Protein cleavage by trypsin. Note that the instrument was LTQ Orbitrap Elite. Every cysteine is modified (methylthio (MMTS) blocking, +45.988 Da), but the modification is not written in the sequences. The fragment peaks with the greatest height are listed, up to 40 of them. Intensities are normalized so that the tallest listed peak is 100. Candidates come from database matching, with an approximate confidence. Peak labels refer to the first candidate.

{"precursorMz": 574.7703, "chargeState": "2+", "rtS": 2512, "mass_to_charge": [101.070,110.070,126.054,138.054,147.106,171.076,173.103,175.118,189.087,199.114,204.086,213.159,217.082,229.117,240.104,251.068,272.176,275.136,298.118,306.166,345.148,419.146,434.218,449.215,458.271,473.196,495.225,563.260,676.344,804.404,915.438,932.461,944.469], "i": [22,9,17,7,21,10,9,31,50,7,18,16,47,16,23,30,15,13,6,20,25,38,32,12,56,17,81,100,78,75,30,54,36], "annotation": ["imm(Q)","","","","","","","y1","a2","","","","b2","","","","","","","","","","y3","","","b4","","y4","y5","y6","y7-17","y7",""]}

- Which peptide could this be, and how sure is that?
  #1 SEQQIEQMR [very high]

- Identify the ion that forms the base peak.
  The ion at m/z 563.260 is y4, corresponding to the last 4 residues (EQMR), charge 1+.

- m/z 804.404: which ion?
  Peak m/z 804.404 -> y6: the last 6 residues (QIEQMR), charge 1+.

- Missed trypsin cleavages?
  It has none.

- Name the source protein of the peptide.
  ERAP1_C domain-containing protein (HPBE_LOCUS16635, A0A183G4Z1), residues 388 to 396.